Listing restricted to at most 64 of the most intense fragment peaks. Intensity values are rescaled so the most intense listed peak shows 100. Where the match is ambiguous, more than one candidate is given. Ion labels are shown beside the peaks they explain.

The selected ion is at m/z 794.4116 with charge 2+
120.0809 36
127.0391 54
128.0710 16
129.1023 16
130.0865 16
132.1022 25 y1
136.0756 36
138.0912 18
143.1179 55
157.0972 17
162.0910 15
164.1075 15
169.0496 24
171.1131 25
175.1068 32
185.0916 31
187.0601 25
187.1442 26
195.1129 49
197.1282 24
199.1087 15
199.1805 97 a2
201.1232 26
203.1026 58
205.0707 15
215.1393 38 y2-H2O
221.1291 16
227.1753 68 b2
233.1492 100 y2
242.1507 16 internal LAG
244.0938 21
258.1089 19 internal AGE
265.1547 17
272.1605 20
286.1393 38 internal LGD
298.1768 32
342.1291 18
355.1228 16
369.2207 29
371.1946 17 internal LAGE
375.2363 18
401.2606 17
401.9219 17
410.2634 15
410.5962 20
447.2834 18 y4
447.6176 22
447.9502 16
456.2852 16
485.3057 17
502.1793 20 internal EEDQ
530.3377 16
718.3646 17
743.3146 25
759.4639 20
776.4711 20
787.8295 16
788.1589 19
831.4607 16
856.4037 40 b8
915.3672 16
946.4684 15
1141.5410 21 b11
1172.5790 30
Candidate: ILAGEEDQLGDITTL (0.70); else something unlisted (0.30)

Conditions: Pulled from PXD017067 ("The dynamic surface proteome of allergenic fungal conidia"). Sample conditions: organism: Alternaria alternata; material: resting conidia. Peptides were produced with trypsin as the protease. Spectrometer: Q Exactive.